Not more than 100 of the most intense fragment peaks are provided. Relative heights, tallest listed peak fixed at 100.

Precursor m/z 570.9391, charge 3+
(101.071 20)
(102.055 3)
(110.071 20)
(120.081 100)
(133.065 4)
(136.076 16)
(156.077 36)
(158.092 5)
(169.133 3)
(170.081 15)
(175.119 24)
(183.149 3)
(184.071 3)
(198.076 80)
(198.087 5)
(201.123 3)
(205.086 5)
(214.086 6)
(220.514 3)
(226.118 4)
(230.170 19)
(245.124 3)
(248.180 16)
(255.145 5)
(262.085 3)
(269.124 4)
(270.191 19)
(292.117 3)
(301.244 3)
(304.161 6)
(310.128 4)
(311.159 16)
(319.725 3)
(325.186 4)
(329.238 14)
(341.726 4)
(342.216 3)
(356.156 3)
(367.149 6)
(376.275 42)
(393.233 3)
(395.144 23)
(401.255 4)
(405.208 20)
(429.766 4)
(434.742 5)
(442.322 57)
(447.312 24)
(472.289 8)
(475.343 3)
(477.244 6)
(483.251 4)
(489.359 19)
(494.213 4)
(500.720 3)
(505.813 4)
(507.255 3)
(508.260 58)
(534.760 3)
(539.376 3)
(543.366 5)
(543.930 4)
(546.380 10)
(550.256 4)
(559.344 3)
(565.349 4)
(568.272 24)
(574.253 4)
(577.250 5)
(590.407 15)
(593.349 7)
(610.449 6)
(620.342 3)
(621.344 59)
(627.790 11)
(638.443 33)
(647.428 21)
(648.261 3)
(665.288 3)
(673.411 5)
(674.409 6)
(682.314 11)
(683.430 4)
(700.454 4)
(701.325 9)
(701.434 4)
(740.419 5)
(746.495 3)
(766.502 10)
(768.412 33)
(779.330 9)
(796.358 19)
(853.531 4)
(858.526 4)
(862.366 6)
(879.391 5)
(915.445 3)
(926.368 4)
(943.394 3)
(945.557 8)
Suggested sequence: (tmt)-YDIFM(ox)NNYTER (almost certain)
Modified residues: a TMT 6/10/11-plex tag on the N-terminus and oxidation on M5
Chemical formula: C73[13C]4H112N17[15N]O24S
Calculated mass: 1709.7922 Da
Precursor error: +1.9 ppm
Observed mass: 1709.795 Da
Residues whose order the peaks leave open: none
Assigned peaks:
E immonium 102.055
F immonium 120.081
Y immonium 136.076
y1-NH3 158.092
y1 175.119
tag ion 230.170
y2 304.161
b1 393.233
y3 405.208
b2 508.260
y4-H2O 550.256
y4 568.272
a3 593.349
b3 621.344
y5-NH3 665.288
y5 682.314
a4 740.419
b4 768.412
y6-NH3 779.330
y6 796.358
y7-CH4SO 879.391
b5 915.445
y7-NH3 926.368
y7 943.394

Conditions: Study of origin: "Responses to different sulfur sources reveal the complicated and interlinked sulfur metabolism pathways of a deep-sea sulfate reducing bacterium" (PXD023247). The sample is from Oceanidesulfovibrio marinus. The protease here was trypsin. Fragmentation by HCD; spectra measured on Q Exactive Plus.